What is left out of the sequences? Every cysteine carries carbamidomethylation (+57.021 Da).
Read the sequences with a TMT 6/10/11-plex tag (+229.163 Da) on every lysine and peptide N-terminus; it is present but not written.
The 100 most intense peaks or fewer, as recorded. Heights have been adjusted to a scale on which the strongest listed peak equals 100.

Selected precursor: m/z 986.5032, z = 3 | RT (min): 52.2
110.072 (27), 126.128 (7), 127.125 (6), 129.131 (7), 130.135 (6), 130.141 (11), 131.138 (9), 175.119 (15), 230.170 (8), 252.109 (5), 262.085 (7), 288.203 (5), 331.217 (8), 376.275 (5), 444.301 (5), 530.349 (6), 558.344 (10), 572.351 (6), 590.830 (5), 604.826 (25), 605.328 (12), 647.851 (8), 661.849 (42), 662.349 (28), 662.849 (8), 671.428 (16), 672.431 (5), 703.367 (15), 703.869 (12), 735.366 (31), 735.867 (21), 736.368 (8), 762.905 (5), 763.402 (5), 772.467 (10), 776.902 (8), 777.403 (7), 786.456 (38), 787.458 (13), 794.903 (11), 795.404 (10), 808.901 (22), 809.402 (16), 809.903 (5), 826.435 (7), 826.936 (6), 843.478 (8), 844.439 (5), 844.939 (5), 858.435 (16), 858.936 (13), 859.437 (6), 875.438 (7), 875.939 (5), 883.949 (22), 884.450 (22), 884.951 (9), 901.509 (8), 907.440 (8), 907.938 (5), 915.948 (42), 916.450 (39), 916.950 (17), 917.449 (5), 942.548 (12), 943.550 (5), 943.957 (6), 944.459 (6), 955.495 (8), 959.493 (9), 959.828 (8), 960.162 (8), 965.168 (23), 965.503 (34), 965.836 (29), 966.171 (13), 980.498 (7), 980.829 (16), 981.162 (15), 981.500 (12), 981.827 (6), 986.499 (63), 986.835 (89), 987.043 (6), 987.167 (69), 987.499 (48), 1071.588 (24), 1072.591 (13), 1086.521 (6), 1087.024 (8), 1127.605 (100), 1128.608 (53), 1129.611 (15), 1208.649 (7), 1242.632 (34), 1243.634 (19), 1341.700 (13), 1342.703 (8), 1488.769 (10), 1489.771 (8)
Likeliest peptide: TLNIN[+0.9840]GVEHNM[+15.9949]FVDPEESLANVLR
Est. probability: 0.99
Competing matches: none
Mods: deamidation on N5 and oxidation on M11
Molecular formula: C125[13C]4H206N33[15N]O43S
Calculated monoisotopic mass: 2956.4803 Da
Explained intensity: 86%
Bond coverage: 19 of 23
Order taken from the database: P15-E16, S18-L19, A20-V22
Peak labels: y1 +R = 175.119, y2 +L = 288.203, y5 +ANV = 572.351, y7 +SL = 772.467, y8 +E = 901.509, y10 +PE = 1127.605, y11 +D = 1242.632, y12 +V = 1341.700, y13 +F = 1488.769, y16++ +HNM[+15.9949] = 943.957, y19++ +GVE = 1086.521, b1 +T = 331.217, b2 +L = 444.301, b3 +N = 558.344, b4 +I = 671.428, b5 +N[+0.9840] = 786.456, b6 +G = 843.478, b7 +V = 942.548, b8 +E = 1071.588, b9 +H = 1208.649, b9++ = 604.826, b10++ +N = 661.849, b11++ +M[+15.9949] = 735.366, b12++ +F = 808.901, b13++ +V = 858.435, b14++ +D = 915.948, b14-NH3++ = 907.440, a3 = 530.349, parent-CH4SO+++ = 965.168, parent-H2O+++ = 980.498, parent-NH3+++ = 980.829, parent+++ = 986.499, int(HN) = 252.109, int(NM[+15.9949]) = 262.085, imm. H = 110.072, cleaved tag = 230.170, reporter = 126.128, reporter = 127.125, reporter = 129.131, reporter = 130.135, reporter = 130.141, reporter = 131.138, b9++ M+1 = 605.328, b10++ M+1 = 662.349, b10++ M+2 = 662.849, b4 M+1 = 672.431, b11++ M+1 = 735.867, b11++ M+2 = 736.368, b5 M+1 = 787.458, b12++ M+1 = 809.402, b12++ M+2 = 809.903, b13++ M+1 = 858.936, b13++ M+2 = 859.437, b14-NH3++ M+1 = 907.938, b14++ M+1 = 916.450, b14++ M+2 = 916.950, b14++ M+3 = 917.449, b7 M+1 = 943.550, y16++ M+1 = 944.459, parent-CH4SO+++ M+1 = 965.503, parent-CH4SO+++ M+2 = 965.836, parent-CH4SO+++ M+3 = 966.171, parent-NH3+++ M+1 = 981.162, parent-NH3+++ M+2 = 981.500, parent-NH3+++ M+3 = 981.827, parent+++ M+1 = 986.835, parent+++ M+2 = 987.167, parent+++ M+3 = 987.499, b8 M+1 = 1072.591, y19++ M+1 = 1087.024, y10 M+1 = 1128.608, y10 M+2 = 1129.611, y11 M+1 = 1243.634, y12 M+1 = 1342.703, y13 M+1 = 1489.771

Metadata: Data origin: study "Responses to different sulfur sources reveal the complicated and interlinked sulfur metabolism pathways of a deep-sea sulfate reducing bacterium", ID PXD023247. This sample is of Oceanidesulfovibrio marinus origin. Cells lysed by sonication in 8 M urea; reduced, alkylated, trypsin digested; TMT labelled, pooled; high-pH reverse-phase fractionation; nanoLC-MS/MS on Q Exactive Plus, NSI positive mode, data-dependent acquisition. The peptides come from proteins digested with trypsin. Fragmentation by HCD; spectra measured on Q Exactive Plus.